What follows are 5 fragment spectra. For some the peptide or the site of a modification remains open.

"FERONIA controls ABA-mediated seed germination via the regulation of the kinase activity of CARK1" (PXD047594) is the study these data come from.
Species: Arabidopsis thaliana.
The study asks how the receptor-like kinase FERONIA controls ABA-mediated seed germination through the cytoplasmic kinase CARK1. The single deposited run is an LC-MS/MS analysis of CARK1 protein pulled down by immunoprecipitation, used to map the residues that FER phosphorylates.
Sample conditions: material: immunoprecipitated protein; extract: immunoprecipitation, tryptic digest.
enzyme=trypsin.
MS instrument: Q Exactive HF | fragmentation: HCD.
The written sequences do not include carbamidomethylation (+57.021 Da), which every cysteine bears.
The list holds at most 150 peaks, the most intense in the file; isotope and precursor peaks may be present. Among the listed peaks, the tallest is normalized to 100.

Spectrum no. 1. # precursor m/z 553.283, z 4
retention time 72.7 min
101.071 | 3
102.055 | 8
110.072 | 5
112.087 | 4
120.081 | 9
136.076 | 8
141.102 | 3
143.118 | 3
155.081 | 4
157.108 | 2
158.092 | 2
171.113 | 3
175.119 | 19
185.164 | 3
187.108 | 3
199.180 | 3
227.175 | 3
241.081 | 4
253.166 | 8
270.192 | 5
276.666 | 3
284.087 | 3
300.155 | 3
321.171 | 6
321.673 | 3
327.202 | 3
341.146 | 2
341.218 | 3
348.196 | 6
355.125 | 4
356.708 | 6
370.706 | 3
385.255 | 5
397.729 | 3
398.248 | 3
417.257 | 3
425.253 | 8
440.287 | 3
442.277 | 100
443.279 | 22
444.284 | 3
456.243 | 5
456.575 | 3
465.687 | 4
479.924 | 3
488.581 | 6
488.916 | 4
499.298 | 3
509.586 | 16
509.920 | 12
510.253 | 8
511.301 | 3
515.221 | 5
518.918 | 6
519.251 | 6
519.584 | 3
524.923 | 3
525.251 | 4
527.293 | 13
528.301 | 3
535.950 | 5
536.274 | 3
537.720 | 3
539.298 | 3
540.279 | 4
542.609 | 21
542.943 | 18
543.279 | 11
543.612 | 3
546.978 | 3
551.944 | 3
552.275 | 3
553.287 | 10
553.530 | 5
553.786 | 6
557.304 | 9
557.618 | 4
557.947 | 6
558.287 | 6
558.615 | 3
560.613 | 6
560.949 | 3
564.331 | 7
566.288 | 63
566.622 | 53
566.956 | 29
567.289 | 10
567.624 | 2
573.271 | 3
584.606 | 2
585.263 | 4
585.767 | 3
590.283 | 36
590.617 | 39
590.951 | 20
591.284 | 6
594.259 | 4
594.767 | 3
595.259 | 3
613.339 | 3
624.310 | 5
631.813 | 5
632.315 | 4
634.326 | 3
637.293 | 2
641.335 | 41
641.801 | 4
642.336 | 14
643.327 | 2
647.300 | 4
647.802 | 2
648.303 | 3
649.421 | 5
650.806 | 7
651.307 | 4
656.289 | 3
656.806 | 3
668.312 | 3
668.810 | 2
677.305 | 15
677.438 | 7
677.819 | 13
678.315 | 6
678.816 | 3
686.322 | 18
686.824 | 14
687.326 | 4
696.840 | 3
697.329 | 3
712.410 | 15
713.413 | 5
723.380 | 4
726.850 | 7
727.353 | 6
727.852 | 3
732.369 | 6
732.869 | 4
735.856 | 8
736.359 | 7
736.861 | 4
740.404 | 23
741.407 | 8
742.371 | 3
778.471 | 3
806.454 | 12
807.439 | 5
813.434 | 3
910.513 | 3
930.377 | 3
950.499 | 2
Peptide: LRQENVVALLGYCVDGPLR plus a calcium ion in place of two protons (+37.947 Da), site not determined
Estimated confidence: 90%
Fragment matches:
442.28 → y4
641.34 → b5
740.40 → b6
443.28 → y4 iso1
175.12 → y1
686.32 → y12++
712.41 → a6
642.34 → b5 iso1
686.82 → y12++ iso1
527.29 → b4
136.08 → imm(Y)
425.25 → y4-NH3
741.41 → b6 iso1
735.86 → y13++
253.17 → b2-NH3
102.06 → imm(E)
726.85 → y13-H2O++
736.36 → y13++ iso1
650.81 → y11++
321.17 → b5++
727.35 → y13-H2O++ iso1
713.41 → a6 iso1
385.26 → y3
624.31 → b5-NH3
270.19 → b2
687.33 → y12++ iso2
641.80 → y11-H2O++
651.31 → y11++ iso1
594.26 → y10++
155.08 → int(GP)
736.86 → y13++ iso2
723.38 → b6-NH3
112.09 → imm(R-NH3)
727.85 → y13-H2O++ iso2
199.18 → int(LL-CO)
910.51 → b8
101.07 → imm(Q)
398.25 → b3
444.28 → y4 iso2
370.71 → b6++
537.72 → y9++
528.30 → b4 iso1
171.11 → int(VA)
227.18 → int(LL)
321.67 → b5++ iso1
143.12 → int(VA-CO)
499.30 → a4
613.34 → a5
158.09 → y1-NH3
157.11 → y1-H2O

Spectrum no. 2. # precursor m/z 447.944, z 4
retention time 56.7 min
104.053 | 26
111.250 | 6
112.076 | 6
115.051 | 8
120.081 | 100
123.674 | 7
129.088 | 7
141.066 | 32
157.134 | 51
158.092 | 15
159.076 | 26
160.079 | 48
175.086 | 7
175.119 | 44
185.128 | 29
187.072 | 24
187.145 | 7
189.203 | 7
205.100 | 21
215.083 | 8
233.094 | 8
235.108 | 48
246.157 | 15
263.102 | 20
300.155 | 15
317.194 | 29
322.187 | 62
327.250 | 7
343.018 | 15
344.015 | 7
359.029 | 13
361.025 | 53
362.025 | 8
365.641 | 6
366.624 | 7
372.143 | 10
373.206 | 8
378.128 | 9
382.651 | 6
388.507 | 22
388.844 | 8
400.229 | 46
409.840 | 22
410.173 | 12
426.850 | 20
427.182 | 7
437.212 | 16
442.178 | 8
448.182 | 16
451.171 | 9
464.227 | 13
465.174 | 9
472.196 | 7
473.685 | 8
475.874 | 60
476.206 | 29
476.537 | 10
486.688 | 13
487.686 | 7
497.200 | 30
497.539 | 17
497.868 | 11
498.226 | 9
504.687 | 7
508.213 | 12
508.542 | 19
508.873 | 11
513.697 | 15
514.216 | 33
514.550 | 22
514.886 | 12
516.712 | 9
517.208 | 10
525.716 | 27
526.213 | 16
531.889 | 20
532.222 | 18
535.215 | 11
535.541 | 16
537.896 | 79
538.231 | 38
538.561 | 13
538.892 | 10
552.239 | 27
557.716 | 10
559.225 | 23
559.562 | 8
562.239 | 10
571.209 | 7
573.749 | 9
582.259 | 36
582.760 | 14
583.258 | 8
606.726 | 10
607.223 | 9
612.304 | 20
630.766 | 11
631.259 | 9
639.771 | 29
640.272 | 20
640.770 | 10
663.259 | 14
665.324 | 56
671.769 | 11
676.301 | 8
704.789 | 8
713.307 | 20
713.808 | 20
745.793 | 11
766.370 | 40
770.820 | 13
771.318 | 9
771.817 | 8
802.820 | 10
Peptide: IADFDLSNQAPDM[Oxidation]AAR and a calcium ion in place of two protons (+37.947 Da), position not fixed by the fragments
Estimated confidence: 75%
Fragment matches:
120.08 → imm(F)
157.13 → a2
400.23 → y4-CH4SO
175.12 → y1
317.19 → y3
639.77 → y12-CH4SO++
185.13 → b2
525.72 → y10-CH4SO++
104.05 → imm(M)
640.27 → y12-CH4SO++ iso1
526.21 → y10-CH4SO++ iso1
300.16 → b3
246.16 → y2
158.09 → y1-NH3
663.26 → y12-NH3++
464.23 → y4
770.82 → y14-CH4SO++
671.77 → y12++
557.72 → y10++
640.77 → y12-CH4SO++ iso2
802.82 → y14++
378.13 → int(DFD)
771.32 → y14-CH4SO++ iso1
771.82 → y14-CH4SO++ iso2

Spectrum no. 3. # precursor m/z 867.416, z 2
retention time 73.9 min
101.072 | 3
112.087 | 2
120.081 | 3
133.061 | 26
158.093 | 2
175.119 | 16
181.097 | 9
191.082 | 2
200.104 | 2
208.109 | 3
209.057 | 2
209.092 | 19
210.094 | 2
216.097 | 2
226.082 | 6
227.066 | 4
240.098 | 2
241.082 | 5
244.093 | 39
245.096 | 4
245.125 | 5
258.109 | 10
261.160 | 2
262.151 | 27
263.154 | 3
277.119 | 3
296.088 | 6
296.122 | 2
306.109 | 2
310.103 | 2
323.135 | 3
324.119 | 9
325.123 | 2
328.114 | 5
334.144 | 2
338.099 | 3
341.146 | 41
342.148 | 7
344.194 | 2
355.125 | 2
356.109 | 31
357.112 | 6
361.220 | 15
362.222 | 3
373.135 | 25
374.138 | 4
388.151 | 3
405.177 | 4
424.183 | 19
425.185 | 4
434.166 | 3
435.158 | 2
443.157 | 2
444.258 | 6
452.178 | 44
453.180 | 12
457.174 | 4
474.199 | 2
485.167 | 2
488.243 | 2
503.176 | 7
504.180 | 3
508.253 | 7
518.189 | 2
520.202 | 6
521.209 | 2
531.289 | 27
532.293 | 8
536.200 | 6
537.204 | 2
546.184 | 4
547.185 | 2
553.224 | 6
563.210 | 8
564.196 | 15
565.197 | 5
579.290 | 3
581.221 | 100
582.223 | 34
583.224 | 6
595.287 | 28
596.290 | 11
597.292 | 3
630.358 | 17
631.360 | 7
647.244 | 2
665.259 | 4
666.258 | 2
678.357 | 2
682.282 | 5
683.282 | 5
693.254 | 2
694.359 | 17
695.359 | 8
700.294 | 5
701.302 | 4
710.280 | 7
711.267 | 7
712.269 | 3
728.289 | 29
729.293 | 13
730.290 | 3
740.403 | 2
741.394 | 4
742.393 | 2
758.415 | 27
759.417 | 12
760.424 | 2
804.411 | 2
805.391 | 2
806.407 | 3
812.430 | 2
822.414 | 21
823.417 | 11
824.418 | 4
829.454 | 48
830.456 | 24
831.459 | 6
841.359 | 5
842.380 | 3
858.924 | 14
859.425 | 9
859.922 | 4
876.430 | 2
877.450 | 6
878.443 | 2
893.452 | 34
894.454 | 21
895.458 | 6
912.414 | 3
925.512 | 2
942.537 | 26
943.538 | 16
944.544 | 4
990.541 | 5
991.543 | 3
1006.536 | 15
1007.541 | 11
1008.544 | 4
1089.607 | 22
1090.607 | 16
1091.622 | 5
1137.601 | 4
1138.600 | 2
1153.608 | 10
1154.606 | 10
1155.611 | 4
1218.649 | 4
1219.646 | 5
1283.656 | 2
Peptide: QPDQ[Ammonia-loss]EFLAQVSM[Oxidation]VSR
Estimated confidence: 70%
Not ruled out: Q[Ammonia-loss]PDQEFLAQVSM[Oxidation]VSR (5%)
Fragment matches for the leading candidate:
581.22 → b5
829.45 → y8-CH4SO
452.18 → b4
341.15 → b3
893.45 → y8
582.22 → b5 iso1
356.11 → int(DQ[Ammonia-loss]E)
728.29 → b6
595.29 → y5
262.15 → y2
758.42 → y7-CH4SO
531.29 → y5-CH4SO
942.54 → y9-CH4SO
830.46 → y8-CH4SO iso1
1089.61 → y10-CH4SO
894.45 → y8 iso1
822.41 → y7
209.09 → b2-NH3
424.18 → a4
630.36 → y6-CH4SO
694.36 → y6
1090.61 → y10-CH4SO iso1
175.12 → y1
943.54 → y9-CH4SO iso1
1006.54 → y9
564.20 → b5-NH3
361.22 → y3
729.29 → b6 iso1
759.42 → y7-CH4SO iso1
453.18 → b4 iso1
1007.54 → y9 iso1
823.42 → y7 iso1
596.29 → y5 iso1
1154.61 → y10 iso1
1153.61 → y10
324.12 → b3-NH3
563.21 → b5-H2O
695.36 → y6 iso1
532.29 → y5-CH4SO iso1
342.15 → b3 iso1
711.27 → b6-NH3
631.36 → y6-CH4SO iso1
503.18 → int(DQ[Ammonia-loss]EF)
508.25 → y4
710.28 → b6-H2O
583.22 → b5 iso2
895.46 → y8 iso2
444.26 → y4-CH4SO
553.22 → a5
831.46 → y8-CH4SO iso2
357.11 → int(DQ[Ammonia-loss]E) iso1
565.20 → b5-NH3 iso1
700.29 → a6
241.08 → int(Q[Ammonia-loss]E)
245.13 → y2-NH3
1219.65 → y11-CH4SO iso1
1218.65 → y11-CH4SO
1008.54 → y9 iso2
1155.61 → y10 iso2
227.07 → int(DQ[Ammonia-loss])
944.54 → y9-CH4SO iso2
824.42 → y7 iso2
425.19 → a4 iso1
701.30 → a6 iso1
120.08 → imm(F)
504.18 → int(DQ[Ammonia-loss]EF) iso1
434.17 → b4-H2O
730.29 → b6 iso2
712.27 → b6-NH3 iso1
208.11 → b2-H2O
338.10 → int(DQ[Ammonia-loss]E-H2O)
597.29 → y5 iso2
388.15 → int(Q[Ammonia-loss]EF)
323.14 → b3-H2O
912.41 → b8
362.22 → y3 iso1
263.15 → y2 iso1
101.07 → a1
277.12 → int(EF)
805.39 → y7-NH3
760.42 → y7-CH4SO iso2
158.09 → y1-NH3
210.09 → b2-NH3 iso1
261.16 → int(FL)
200.10 → int(AQ)
112.09 → imm(R-NH3)
344.19 → y3-NH3
876.43 → y8-NH3
325.12 → b3-NH3 iso1
334.14 → int(VSM[Oxidation])
804.41 → y7-H2O

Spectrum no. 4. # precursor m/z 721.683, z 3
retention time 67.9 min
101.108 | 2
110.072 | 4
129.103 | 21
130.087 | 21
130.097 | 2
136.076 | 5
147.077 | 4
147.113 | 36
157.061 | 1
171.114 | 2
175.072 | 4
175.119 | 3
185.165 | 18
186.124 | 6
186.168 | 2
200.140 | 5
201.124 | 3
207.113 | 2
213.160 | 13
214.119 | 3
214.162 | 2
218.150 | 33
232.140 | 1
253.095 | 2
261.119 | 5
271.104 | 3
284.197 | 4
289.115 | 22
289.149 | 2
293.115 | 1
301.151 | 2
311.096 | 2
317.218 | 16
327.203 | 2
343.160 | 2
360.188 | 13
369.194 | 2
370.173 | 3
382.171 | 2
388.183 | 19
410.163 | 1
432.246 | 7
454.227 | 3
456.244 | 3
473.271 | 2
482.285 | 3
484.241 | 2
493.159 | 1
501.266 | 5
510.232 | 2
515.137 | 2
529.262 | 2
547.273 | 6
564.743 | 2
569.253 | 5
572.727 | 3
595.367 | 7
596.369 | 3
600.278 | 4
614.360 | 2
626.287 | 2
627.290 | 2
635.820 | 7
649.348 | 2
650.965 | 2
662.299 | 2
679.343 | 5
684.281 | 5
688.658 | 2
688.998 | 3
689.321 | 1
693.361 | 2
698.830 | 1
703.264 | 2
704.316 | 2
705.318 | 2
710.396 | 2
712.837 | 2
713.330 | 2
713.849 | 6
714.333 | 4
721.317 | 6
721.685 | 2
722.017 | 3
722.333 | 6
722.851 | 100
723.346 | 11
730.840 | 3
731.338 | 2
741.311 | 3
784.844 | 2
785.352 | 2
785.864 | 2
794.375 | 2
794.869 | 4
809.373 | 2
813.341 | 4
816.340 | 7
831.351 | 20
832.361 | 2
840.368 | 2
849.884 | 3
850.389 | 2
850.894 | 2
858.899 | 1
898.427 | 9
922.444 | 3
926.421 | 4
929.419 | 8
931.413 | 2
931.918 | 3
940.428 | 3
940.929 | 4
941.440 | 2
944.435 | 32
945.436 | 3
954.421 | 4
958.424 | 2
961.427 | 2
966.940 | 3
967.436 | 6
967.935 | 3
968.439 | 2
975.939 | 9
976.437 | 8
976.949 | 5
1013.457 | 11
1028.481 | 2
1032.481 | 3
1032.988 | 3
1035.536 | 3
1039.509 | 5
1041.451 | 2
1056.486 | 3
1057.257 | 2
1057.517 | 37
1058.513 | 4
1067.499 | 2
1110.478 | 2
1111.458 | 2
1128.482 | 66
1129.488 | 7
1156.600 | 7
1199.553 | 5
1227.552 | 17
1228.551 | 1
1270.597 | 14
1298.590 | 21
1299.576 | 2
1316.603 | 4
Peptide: no confident match

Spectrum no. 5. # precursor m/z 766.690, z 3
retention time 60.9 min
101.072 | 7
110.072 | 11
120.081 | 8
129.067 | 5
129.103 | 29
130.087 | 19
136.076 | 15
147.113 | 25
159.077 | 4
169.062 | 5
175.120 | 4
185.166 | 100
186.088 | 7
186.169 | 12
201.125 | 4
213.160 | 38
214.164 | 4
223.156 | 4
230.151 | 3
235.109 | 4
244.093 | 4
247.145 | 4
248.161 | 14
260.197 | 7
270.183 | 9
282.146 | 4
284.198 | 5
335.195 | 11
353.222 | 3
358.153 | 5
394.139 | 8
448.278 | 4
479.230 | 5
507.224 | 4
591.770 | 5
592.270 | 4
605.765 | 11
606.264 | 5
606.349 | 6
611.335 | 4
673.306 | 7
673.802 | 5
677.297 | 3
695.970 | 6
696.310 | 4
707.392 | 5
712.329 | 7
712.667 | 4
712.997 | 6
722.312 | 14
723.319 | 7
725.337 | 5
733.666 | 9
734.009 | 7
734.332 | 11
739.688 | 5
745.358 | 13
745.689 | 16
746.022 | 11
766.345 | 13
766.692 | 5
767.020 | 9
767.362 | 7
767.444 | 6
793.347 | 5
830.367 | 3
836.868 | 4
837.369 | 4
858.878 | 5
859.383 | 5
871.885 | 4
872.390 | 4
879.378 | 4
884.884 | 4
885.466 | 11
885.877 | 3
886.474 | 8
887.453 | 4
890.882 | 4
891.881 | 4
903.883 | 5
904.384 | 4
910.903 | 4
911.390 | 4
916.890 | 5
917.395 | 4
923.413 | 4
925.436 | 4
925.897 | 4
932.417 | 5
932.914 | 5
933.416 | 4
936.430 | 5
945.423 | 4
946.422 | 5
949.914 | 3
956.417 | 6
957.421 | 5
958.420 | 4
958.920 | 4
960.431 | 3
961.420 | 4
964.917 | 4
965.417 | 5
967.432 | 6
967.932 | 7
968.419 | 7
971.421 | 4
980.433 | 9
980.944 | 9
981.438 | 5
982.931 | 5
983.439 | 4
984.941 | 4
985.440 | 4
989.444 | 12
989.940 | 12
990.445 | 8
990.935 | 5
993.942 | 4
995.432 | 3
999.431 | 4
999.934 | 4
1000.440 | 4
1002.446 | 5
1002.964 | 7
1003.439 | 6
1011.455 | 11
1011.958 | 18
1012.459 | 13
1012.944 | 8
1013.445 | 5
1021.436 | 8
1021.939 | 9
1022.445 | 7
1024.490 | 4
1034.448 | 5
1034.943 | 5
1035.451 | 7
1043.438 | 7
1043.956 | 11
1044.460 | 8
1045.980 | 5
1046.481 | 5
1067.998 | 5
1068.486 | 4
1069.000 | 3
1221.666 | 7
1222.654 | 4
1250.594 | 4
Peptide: VLGTFGYHAPEYAM[Oxidation]TGTLSTK with a potassium ion in place of a proton (+37.956 Da) (unlocalised)
Estimated confidence: 90%
Species: Arabidopsis thaliana
Fragment matches:
185.17 → a2
213.16 → b2
129.10 → y1-H2O
147.11 → y1
130.09 → y1-NH3
1011.96 → y19-CH4SO++ iso1
745.69 → parent-CH4SO+++ iso1
136.08 → imm(Y)
248.16 → y2
745.36 → parent-CH4SO+++
1012.46 → y19-CH4SO++ iso2
186.17 → a2 iso1
746.02 → parent-CH4SO+++ iso2
335.20 → y3
605.77 → b11++
1011.46 → y19-CH4SO++
110.07 → imm(H)
767.02 → parent+++ iso1
270.18 → b3
733.67 → y20+++
120.08 → imm(F)
1043.44 → y19++
1035.45 → y19-H2O++ iso2
695.97 → y19+++
606.35 → y6
916.89 → b17-H2O++
707.39 → y7
1034.94 → y19-H2O++ iso1
1034.45 → y19-H2O++
606.26 → b11++ iso1
358.15 → int(GYH)
766.69 → parent+++
696.31 → y19+++ iso1
890.88 → y16++
917.40 → b17-H2O++ iso1
448.28 → y4
214.16 → b2 iso1
925.90 → b17++
353.22 → b4-H2O
230.15 → y2-H2O